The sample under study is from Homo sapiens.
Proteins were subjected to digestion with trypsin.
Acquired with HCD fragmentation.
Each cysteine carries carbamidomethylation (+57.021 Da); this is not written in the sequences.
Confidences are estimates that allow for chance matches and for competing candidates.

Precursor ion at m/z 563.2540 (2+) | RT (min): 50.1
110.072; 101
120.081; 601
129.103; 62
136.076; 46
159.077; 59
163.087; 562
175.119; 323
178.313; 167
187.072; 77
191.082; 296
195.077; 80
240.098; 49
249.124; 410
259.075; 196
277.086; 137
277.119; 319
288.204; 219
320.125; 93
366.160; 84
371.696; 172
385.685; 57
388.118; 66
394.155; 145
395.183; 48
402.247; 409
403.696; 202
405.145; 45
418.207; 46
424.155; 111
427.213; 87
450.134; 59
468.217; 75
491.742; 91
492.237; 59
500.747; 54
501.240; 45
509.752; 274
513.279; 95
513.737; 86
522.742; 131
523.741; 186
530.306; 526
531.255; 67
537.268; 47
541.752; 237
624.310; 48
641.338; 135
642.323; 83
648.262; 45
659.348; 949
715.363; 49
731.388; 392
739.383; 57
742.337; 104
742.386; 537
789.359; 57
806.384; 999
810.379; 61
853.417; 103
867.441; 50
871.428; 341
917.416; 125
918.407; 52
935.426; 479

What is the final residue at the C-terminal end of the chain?
Arginine, written R.

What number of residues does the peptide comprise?
Its length is 8 residues.

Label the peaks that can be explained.
- y1, 175.119
- y2, 288.204
- y3, 402.247
- y4, 530.306
- y5, 659.348
- y6, 806.384
- y6²⁺, 403.696
- y7, 935.426
- y7²⁺, 468.217
- b1, 191.082
- b2, 320.125
- y4-NH3, 513.279
- y5-H2O, 641.338
- y5-NH3, 642.323
- y6-CH4SO, 742.386
- y6-NH3, 789.359
- y6-CH4SO²⁺, 371.696
- y6-NH3²⁺, 395.183
- y7-CH4SO, 871.428
- y7-H2O, 917.416
- y7-NH3, 918.407
- a1, 163.087
- prec-CH4SO²⁺, 531.255
- int. EM[Oxidation]-H2O, 259.075
- int. EM[Oxidation], 277.086
- int. M[Oxidation]EQ, 405.145
- imm F, 120.081

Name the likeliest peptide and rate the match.
1. [Carbamyl]-FEM[Oxidation]EQNLR (confidence 0.85)

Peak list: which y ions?
y1, y2, y3, y4, y5, y6 and y7.

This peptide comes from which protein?
Keratin, type I cytoskeletal 9 (KRT9, P35527), residues 243 to 250.

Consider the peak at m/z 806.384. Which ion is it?
The peak at m/z 806.384 is the ion y6, which here means the last 6 residues (MEQNLR), charge 1+.

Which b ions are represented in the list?
b1 and b2.